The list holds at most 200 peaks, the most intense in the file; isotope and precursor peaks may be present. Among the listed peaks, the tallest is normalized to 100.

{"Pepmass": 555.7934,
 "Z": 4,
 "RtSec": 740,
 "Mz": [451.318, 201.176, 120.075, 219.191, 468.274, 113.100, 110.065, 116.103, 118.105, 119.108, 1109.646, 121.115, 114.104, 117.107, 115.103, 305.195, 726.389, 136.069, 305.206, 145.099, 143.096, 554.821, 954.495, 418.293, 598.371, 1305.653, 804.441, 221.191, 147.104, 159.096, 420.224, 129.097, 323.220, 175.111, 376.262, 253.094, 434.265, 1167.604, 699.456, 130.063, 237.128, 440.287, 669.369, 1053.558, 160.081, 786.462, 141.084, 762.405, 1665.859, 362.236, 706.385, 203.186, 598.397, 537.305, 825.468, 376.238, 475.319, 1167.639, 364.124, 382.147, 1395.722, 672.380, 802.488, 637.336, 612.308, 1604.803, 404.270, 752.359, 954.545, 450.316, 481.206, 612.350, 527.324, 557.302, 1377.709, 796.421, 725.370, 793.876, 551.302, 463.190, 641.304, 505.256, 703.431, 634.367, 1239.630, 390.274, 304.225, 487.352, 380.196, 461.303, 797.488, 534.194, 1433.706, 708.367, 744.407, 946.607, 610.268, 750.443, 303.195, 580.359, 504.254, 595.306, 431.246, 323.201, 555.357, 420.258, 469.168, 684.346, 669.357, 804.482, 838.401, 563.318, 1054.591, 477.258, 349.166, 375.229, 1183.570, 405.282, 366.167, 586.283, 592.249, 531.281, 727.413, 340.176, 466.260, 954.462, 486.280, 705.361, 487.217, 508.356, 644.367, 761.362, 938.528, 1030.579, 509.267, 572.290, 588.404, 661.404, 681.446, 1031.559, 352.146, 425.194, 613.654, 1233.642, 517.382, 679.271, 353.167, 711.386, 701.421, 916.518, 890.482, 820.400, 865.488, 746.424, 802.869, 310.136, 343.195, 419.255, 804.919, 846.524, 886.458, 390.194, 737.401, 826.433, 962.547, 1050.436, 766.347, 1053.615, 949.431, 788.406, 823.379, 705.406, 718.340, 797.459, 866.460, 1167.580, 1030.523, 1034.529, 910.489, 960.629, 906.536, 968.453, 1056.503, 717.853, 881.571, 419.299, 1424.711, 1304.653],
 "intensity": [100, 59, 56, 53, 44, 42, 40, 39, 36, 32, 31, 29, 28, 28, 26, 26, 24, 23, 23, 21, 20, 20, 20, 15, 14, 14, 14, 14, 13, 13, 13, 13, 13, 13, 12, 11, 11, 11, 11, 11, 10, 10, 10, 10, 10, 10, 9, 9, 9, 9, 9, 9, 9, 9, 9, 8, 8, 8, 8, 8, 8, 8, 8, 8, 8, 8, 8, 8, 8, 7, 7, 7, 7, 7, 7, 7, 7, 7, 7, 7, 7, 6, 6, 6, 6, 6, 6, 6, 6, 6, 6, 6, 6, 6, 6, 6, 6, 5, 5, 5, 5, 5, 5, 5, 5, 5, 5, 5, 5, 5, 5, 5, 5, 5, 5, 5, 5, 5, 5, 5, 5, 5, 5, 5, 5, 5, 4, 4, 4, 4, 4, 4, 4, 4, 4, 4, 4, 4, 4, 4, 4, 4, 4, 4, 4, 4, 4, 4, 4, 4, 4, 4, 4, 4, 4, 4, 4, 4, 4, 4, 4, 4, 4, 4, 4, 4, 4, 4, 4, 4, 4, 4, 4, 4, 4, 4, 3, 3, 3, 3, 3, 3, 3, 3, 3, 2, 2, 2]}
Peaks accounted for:
114.104,reporter
115.103,reporter
116.103,reporter
117.107,reporter
118.105,reporter
119.108,reporter
121.115,reporter
440.287,a1
451.318,y1
468.274,b1
481.206,int(EVHD)
527.324,a2
537.305,b2-H2O
551.302,prec-H2O++++
598.397,y2
669.357,b4
708.367,b5-H2O
717.853,b11++
726.389,b5
752.359,b12-H2O++
761.362,b12++
786.462,y4
796.421,y12-NH3++
804.919,y12++
954.495,b7
1053.558,b8
1167.604,y7
1305.653,b10
1377.709,y9-H2O
1395.722,y9
1665.859,y13
Peptide call: (+304.21)-YSGGGVEVHDESTFK(+304.21) [99%]
PTMs: an iTRAQ 8-plex tag on the N-terminus and an iTRAQ 8-plex tag on K15 | Molecular formula: C84[13C]14H150N24[15N]2O32 | Monoisotopic mass: 2219.1320 Da | Matched intensity: 30% | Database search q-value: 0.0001 | Protein match: MINDY deubiquitinase domain-containing protein (Ahy_B05g079158, A0A444Z918) | Position in protein: 406-420 | Species: Arachis hypogaea

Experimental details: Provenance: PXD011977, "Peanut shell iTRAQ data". The analysed material came from Arachis hypogaea. Proteins were proteolysed with trypsin. MS used: TripleTOF 5600.